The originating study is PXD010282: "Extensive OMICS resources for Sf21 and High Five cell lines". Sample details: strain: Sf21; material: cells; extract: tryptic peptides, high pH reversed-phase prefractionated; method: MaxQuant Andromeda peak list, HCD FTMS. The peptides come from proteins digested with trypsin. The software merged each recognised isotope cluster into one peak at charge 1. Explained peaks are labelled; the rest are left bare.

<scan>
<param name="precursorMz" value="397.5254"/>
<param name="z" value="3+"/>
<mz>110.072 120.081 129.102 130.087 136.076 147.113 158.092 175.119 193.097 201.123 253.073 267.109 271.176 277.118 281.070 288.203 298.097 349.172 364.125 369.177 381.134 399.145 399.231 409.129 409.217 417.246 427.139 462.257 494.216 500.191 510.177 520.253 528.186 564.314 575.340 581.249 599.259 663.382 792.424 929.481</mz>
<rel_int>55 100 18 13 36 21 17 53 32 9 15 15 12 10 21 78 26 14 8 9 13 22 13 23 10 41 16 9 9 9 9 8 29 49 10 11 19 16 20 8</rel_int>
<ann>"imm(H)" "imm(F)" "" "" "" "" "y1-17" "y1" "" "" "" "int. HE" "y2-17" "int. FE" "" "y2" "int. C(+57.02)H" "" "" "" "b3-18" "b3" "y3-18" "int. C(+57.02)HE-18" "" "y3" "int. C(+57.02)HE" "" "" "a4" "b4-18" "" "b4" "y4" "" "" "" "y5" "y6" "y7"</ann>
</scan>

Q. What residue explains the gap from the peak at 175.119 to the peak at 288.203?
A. Peak-to-peak difference 113.084; matches leucine or isoleucine (L/I), residue mass 113.084.

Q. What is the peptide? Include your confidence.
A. TC(+57.02)HEVFELR (99%)